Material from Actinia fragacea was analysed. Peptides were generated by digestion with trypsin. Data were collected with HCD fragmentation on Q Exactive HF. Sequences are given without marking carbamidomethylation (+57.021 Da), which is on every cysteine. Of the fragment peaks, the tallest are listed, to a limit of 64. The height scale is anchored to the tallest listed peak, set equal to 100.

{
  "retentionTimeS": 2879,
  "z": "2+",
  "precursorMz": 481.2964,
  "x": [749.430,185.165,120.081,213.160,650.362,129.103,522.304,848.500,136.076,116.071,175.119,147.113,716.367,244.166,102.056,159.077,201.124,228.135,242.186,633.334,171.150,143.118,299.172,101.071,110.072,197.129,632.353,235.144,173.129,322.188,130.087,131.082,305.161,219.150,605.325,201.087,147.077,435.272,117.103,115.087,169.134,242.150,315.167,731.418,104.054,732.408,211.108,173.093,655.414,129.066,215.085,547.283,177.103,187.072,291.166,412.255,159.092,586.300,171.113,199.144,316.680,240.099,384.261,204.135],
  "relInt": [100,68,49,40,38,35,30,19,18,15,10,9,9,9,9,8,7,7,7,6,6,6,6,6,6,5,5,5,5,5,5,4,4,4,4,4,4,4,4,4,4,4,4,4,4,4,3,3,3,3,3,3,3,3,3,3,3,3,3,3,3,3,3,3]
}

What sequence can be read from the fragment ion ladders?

The 2+ precursor at m/z 481.2964 corresponds to a neutral mass of 960.578 Da.

y series read C-terminus first; origin at water plus a proton (19.018):
y1 175.119: +156.101 = R
y2 322.188: +147.069 = F
y3 435.272: +113.084 = L/I
y4 522.304: +87.032 = S
y5 650.362: +128.058 = Q
y6 749.430: +99.068 = V
y7 848.500: +99.070 = V
From the final y ion to the whole peptide (MH+): 113.09 = L/I

The matched peptide reads IVVQSLFR and has a calculated mass of 960.576 Da. These steps cannot tell L from I.

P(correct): 99%
Peak labels:
101.071 imm(Q)
120.081 imm(F)
171.150 internal VV-28
173.129 internal SL-28
175.119 y1
185.165 a2
199.144 internal VV
201.124 internal SL
213.160 b2
228.135 internal VQ
305.161 y2-17
315.167 internal VQS
316.680 y5-18(2+)
322.188 y2
435.272 y3
522.304 y4
632.353 y5-18
633.334 y5-17
650.362 y5
731.418 y6-18
732.408 y6-17
749.430 y6
848.500 y7